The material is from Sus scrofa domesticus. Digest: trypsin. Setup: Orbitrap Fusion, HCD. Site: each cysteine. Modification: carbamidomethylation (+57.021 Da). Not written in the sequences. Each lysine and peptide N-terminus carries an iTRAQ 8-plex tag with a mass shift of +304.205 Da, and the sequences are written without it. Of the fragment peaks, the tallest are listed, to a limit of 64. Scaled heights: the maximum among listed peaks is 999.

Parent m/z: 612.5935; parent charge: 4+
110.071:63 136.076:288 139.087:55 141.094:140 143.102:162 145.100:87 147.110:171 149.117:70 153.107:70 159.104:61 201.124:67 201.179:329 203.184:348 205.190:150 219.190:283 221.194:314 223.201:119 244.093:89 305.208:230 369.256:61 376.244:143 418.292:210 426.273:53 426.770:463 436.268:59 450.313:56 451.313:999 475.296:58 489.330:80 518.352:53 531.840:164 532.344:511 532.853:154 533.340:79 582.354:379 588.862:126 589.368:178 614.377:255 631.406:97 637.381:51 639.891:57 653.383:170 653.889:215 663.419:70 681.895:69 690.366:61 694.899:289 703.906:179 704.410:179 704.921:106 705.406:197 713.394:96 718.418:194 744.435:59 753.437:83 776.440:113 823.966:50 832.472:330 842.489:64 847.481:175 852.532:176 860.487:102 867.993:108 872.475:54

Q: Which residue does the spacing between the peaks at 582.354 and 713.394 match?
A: The residue mass of methionine (M) is 131.040, which matches the gap of 131.040.

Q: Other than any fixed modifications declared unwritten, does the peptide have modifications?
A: No modification to report.

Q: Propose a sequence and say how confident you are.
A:
1. LNVKNEELDAMMK	99%

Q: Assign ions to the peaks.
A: 418.29 b1; 451.31 y1; 532.34 b2; 582.35 y2; 589.37 b5++; 614.38 b3-NH3; 631.41 b3; 653.89 b6++; 713.39 y3; 718.42 b7++; 823.97 b9-NH3++; 832.47 b9++; 867.99 b10++

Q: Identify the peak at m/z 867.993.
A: The ion at m/z 867.993 is b10++, corresponding to the first 10 residues (LNVKNEELDA), charge 2+.

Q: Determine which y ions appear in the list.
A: y1, y2 and y3.

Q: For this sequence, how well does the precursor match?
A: Referenced to the computed m/z of 612.5996, the error is -9.9 ppm.